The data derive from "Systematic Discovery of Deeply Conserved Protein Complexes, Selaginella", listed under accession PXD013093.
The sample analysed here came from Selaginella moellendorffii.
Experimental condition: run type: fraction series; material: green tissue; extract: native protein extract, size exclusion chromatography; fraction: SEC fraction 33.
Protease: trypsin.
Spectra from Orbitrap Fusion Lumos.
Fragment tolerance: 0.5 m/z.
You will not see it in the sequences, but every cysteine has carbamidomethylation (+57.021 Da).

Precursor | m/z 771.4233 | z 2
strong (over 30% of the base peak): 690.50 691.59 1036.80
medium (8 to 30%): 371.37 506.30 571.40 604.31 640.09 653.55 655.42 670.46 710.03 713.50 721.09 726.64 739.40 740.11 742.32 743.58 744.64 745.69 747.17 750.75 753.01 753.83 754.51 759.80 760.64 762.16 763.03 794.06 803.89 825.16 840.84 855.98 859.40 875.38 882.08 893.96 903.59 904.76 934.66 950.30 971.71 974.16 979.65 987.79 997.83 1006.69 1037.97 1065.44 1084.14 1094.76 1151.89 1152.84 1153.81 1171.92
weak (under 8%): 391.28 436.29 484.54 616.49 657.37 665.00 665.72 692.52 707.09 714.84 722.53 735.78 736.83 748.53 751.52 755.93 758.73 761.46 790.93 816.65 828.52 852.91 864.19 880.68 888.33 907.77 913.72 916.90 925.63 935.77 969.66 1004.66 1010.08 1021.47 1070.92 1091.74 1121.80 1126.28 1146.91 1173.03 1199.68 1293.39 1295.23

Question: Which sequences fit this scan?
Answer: TM(+15.99)AADPVAVVSIPVR [99%]

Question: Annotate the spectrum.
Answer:
371.37 y3
391.28 b4
484.54 y4
506.30 b5
571.40 y5
653.55 y6-17
670.46 y6
721.09 y14^2+
840.84 y8
971.71 b10
1036.80 y10
1037.97 y10 M+1
1151.89 y11
1152.84 y11 M+1